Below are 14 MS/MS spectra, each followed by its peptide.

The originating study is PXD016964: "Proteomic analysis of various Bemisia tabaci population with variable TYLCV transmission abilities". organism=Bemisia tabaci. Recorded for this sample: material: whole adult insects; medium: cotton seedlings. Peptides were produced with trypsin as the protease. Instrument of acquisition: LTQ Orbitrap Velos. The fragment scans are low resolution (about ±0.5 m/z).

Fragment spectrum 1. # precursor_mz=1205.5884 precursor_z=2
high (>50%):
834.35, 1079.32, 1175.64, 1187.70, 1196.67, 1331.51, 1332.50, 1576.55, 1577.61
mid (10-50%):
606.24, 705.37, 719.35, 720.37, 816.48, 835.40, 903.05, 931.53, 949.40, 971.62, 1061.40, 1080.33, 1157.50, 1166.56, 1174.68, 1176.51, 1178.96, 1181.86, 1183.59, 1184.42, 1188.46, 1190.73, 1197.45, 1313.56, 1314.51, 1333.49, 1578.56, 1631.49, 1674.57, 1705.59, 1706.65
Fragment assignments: 705.37 -> y7, 834.35 -> y8, 949.40 -> y9, 1331.51 -> y12, 971.62 -> y18 2+, 719.35 -> b6, 1079.32 -> b10, 1313.56 -> y12-H2O, 1061.40 -> b10-H2O, 606.24 -> b5 or y6, 903.05 -> y17 2+ or b16 2+, 1196.67 -> prec-H2O 2+, 720.37 -> b6 iso1, 835.40 -> y8 iso1, 1080.33 -> b10 iso1, 1332.50 -> y12 iso1
Call: YGFTHISTGDLLRDEVASGSER
Confidence: fairly confident
Other possibilities: nothing close

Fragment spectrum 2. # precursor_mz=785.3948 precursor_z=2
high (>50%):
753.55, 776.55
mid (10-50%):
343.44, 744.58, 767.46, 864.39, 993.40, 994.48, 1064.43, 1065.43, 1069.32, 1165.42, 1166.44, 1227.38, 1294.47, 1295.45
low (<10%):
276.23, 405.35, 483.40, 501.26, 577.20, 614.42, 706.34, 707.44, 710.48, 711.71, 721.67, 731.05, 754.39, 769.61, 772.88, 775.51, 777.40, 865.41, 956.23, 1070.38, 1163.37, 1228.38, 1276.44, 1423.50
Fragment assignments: 343.44 -> y3, 501.26 -> y5, 614.42 -> y6, 864.39 -> y8, 993.40 -> y9, 1064.43 -> y10, 1165.42 -> y11, 1294.47 -> y12, 276.23 -> b2, 405.35 -> b3, 577.20 -> b5, 706.34 -> b6, 956.23 -> b8, 1069.32 -> b9, 1227.38 -> b11, 1423.50 -> b13, 483.40 -> y5-H2O, 1276.44 -> y12-H2O, 776.55 -> prec-H2O 2+, 707.44 -> b6 iso1, 865.41 -> y8 iso1, 994.48 -> y9 iso1, 1065.43 -> y10 iso1, 1070.38 -> b9 iso1, 1166.44 -> y11 iso1, 1228.38 -> b11 iso1, 1295.45 -> y12 iso1
Call: M(ox)KETAESYLGTPVK
Confidence: confident
Other possibilities: nothing close

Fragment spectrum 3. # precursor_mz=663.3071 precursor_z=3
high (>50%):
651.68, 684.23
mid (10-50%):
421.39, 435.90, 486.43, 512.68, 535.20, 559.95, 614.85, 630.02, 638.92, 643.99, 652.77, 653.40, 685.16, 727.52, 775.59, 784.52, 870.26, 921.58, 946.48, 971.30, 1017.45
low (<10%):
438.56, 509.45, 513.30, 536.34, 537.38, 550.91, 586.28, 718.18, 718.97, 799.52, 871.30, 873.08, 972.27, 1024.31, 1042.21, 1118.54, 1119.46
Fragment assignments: 535.20 -> y4, 684.23 -> y5, 870.26 -> y6, 971.30 -> y7, 486.43 -> y7 2+, 537.38 -> b5, 799.52 -> b7, 946.48 -> b8, 1017.45 -> b9, 1118.54 -> b10, 559.95 -> b10 2+, 727.52 -> b12 2+, 784.52 -> b13 2+, 1024.31 -> y8-H2O, 512.68 -> y8-H2O 2+, 586.28 -> y9-H2O 2+, 873.08 -> y14-H2O 2+, 921.58 -> y15-H2O 2+, 550.91 -> b10-H2O 2+, 643.99 -> b11-H2O 2+, 775.59 -> b13-H2O 2+ or y12 2+, 536.34 -> y4 iso1, 685.16 -> y5 iso1, 871.30 -> y6 iso1, 972.27 -> y7 iso1, 1119.46 -> b10 iso1
Call: KPVIVDFFATWC(mmts)NPC(mmts)R
Confidence: confident
Other possibilities: nothing close

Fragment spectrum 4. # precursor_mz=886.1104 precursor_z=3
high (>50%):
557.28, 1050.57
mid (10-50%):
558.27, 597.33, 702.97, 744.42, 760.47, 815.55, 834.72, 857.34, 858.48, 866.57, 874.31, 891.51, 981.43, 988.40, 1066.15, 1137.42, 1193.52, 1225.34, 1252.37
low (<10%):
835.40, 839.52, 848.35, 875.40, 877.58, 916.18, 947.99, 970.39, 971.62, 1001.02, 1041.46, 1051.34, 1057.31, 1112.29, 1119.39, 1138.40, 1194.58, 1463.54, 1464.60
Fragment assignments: 557.28 -> y5, 866.57 -> y8, 981.43 -> y9, 1193.52 -> y11, 597.33 -> y11 2+, 702.97 -> y13 2+, 760.47 -> y14 2+, 834.72 -> y15 2+, 891.51 -> y16 2+, 947.99 -> y17 2+, 1066.15 -> y19 2+, 988.40 -> b9, 1137.42 -> b10, 1252.37 -> b11, 1463.54 -> b13, 1001.02 -> b18 2+, 1050.57 -> b19 2+, 848.35 -> y8-H2O, 857.34 -> b8-H2O, 970.39 -> b9-H2O, 1119.39 -> b10-H2O, 1041.46 -> b19-H2O 2+, 558.27 -> y5 iso1, 858.48 -> b8-H2O iso1, 1138.40 -> b10 iso1, 1194.58 -> y11 iso1, 1464.60 -> b13 iso1
Call: VLLSIC(mmts)SLLC(mmts)DPNPDDPLVPEIAK
Confidence: fairly confident
Other possibilities: nothing close

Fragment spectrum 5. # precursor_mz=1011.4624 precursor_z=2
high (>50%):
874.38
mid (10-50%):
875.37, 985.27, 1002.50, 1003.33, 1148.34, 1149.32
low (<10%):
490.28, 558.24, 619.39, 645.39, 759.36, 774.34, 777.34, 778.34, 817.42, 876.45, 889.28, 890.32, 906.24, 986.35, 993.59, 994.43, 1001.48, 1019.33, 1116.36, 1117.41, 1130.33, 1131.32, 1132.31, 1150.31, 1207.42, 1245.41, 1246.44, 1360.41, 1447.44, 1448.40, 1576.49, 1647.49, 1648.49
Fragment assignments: 490.28 -> y3, 874.38 -> y7, 1003.33 -> y8, 1116.36 -> y9, 1360.41 -> y11, 1447.44 -> y12, 1576.49 -> y13, 1647.49 -> y14, 906.24 -> b8, 1019.33 -> b9, 1148.34 -> b10, 985.27 -> y8-H2O, 558.24 -> b5-NH3, 889.28 -> b8-NH3, 1130.33 -> b10-H2O, 1131.32 -> b10-NH3, 1002.50 -> prec-H2O 2+, 875.37 -> y7 iso1, 890.32 -> b8-NH3 iso1, 986.35 -> y8-H2O iso1, 1117.41 -> y9 iso1, 1132.31 -> b10-NH3 iso1, 1149.32 -> b10 iso1, 1448.40 -> y12 iso1, 1648.49 -> y14 iso1
Call: QFVAESDEIEPGTEWER
Confidence: confident
Other possibilities: nothing close

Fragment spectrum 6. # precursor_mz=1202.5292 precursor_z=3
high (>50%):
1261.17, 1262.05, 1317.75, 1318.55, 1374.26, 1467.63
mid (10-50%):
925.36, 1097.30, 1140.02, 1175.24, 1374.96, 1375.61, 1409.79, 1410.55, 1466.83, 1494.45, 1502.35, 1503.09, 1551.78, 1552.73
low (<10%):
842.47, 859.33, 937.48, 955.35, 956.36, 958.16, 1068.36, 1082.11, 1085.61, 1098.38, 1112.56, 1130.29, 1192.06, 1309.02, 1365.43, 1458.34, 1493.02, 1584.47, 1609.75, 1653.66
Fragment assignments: 925.36 -> y7, 1097.30 -> y9, 958.16 -> y17 2+, 1082.11 -> y19 2+, 1175.24 -> y21 2+, 1261.17 -> y23 2+, 1317.75 -> y24 2+, 1374.26 -> y25 2+, 1409.79 -> y26 2+, 1466.83 -> y27 2+, 1502.35 -> y28 2+, 1551.78 -> y29 2+, 859.33 -> b9, 1085.61 -> b11, 1653.66 -> y15-NH3, 842.47 -> b9-NH3, 955.35 -> b10-NH3, 956.36 -> b10-NH3 iso1, 1098.38 -> y9 iso1
Call: AETSDVANAILDGADC(mmts)VMLSGETAKGDYPLEC(mmts)VR
Confidence: fairly confident
Other possibilities: nothing close

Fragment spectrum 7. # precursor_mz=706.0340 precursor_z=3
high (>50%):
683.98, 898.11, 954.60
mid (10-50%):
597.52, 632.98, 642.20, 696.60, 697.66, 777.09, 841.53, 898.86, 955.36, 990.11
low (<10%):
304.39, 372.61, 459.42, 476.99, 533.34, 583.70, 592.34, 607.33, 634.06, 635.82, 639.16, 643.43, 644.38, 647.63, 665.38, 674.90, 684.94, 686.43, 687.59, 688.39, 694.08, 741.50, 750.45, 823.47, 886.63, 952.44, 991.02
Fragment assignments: 683.98 -> y12 2+, 741.50 -> y13 2+, 777.09 -> y14 2+, 898.11 -> y16 2+, 954.60 -> y17 2+, 990.11 -> y18 2+, 750.45 -> b7, 687.59 -> b13 2+, 886.63 -> b16 2+, 674.90 -> y12-H2O 2+, 607.33 -> a6, 841.53 -> y15 2+ or y7-NH3
Call: HALLEADVGSHQDRIEGIR
Confidence: confident
Other possibilities: nothing close

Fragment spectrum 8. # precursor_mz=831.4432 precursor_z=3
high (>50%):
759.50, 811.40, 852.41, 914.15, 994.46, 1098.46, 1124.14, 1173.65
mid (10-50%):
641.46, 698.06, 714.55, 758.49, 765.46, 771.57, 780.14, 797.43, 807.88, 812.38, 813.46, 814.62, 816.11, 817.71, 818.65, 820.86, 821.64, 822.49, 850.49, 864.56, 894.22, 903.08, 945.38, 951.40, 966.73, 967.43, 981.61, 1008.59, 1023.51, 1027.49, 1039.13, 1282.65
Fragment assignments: 765.46 -> y7, 852.41 -> y8, 951.40 -> y9, 1098.46 -> y10, 641.46 -> b12 2+, 698.06 -> b13 2+, 771.57 -> b14 2+, 820.86 -> b15 2+, 864.56 -> b16 2+, 981.61 -> b18 2+, 1039.13 -> b19 2+, 1124.14 -> b21 2+, 1173.65 -> b22 2+
Call: IRPTVQEDGGDIIFVSFSDGIVK
Confidence: fairly confident
Other possibilities: nothing close

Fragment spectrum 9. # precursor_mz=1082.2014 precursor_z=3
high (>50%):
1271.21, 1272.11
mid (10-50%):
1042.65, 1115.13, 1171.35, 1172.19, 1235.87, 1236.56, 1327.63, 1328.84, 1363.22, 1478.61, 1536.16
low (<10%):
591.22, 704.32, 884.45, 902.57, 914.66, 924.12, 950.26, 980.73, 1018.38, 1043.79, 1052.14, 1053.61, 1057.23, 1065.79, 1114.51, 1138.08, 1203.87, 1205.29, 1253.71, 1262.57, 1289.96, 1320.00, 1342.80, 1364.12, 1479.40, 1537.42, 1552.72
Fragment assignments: 902.57 -> y7, 914.66 -> y15 2+, 950.26 -> y16 2+, 1057.23 -> y18 2+, 1171.35 -> y20 2+, 1235.87 -> y21 2+, 1271.21 -> y22 2+, 1327.63 -> y23 2+, 1363.22 -> y24 2+, 591.22 -> b6, 704.32 -> b7, 1172.19 -> b22 2+, 1536.16 -> b28 2+, 884.45 -> y7-H2O, 1262.57 -> y22-H2O 2+ or y22-NH3 2+
Call: AAFDDAIAELDTLAEDSYKDSTLIM(ox)QLLR
Confidence: confident
Other possibilities: nothing close

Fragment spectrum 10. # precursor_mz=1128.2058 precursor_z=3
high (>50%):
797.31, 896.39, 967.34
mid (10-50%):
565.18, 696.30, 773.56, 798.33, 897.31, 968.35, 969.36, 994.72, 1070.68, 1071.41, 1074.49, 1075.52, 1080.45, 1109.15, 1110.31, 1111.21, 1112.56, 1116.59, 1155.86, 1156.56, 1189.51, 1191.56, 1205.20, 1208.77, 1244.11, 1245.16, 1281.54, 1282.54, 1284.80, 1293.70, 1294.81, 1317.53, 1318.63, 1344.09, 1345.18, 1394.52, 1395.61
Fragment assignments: 565.18 -> y4, 696.30 -> y5, 797.31 -> y6, 896.39 -> y7, 967.34 -> y8, 1080.45 -> y9, 1281.54 -> y11, 1394.52 -> y12, 1205.20 -> y21 2+, 1208.77 -> b21 2+, 1244.11 -> b22 2+, 1293.70 -> b23 2+, 1344.09 -> b24 2+, 1284.80 -> b23-H2O 2+, 798.33 -> y6 iso1, 897.31 -> y7 iso1, 968.35 -> y8 iso1, 1282.54 -> y11 iso1, 1395.61 -> y12 iso1
Call: EKM(ox)DLIDLEDDQIDAEVLNSLAVTMENFR
Confidence: fairly confident
Other possibilities: nothing close

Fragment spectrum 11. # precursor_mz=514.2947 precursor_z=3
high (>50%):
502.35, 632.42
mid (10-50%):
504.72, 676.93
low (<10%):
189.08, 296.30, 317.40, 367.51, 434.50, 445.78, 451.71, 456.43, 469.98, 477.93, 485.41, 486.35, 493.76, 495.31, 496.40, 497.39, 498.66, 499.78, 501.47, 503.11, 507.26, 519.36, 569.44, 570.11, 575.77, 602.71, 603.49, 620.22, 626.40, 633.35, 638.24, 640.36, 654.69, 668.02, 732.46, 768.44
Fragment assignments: 569.44 -> y5, 626.40 -> y12 2+, 676.93 -> y13 2+, 486.35 -> b5-H2O
Call: STTTIGLVQALTAHK
Confidence: confident
Other possibilities: nothing close

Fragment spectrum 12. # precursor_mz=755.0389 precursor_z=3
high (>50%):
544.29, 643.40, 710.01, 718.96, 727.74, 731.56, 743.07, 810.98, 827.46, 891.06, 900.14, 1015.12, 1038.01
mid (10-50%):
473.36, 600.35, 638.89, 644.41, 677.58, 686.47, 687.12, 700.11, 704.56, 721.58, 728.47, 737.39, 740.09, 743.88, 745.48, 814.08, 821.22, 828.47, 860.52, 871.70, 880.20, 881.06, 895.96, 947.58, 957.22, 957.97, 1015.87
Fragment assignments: 473.36 -> y4, 544.29 -> y5, 643.40 -> y6, 827.46 -> y8, 727.74 -> y13 2+, 821.22 -> y15 2+, 871.70 -> y16 2+, 900.14 -> y17 2+, 957.97 -> y18 2+, 638.89 -> y18 3+, 1015.12 -> y19 2+, 731.56 -> y20 3+, 718.96 -> b13 2+, 810.98 -> b15 2+, 860.52 -> b16 2+, 895.96 -> b17 2+, 644.41 -> y6 iso1, 828.47 -> y8 iso1
Call: AYDDGTADKQFSHAIVAGIQR
Confidence: confident
Other possibilities: nothing close

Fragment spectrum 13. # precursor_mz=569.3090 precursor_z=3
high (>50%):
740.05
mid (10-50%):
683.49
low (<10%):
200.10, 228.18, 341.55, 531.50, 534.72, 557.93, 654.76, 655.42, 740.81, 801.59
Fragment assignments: 654.76 -> y11 2+, 683.49 -> y12 2+, 740.05 -> y13 2+, 228.18 -> b2, 655.42 -> b7, 200.10 -> a2
Call: NILGGTVFREPILC(mmts)K
Confidence: fairly confident
Other possibilities: nothing close

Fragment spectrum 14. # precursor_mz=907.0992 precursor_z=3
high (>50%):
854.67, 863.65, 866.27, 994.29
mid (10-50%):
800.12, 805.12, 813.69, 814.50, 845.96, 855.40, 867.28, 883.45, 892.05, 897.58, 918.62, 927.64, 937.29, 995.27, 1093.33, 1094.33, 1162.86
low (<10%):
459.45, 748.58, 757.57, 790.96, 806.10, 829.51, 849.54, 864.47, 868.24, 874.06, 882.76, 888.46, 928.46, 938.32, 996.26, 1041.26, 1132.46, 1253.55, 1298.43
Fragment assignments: 866.27 -> y8, 937.29 -> y9, 994.29 -> y10, 1093.33 -> y11, 1253.55 -> y25 2+, 1298.43 -> b12, 757.57 -> b15 2+, 813.69 -> b16 2+, 863.65 -> b17 2+, 892.05 -> b18 2+, 927.64 -> b19 2+, 854.67 -> b17-H2O 2+, 882.76 -> b18-H2O 2+, 918.62 -> b19-H2O 2+, 1162.86 -> b24-H2O 2+, 867.28 -> y8 iso1, 938.32 -> y9 iso1, 995.27 -> y10 iso1, 1094.33 -> y11 iso1
Call: NVGSLDKNDQQVGTGLVGAPAC(mmts)GDVMK
Confidence: fairly confident
Other possibilities: nothing close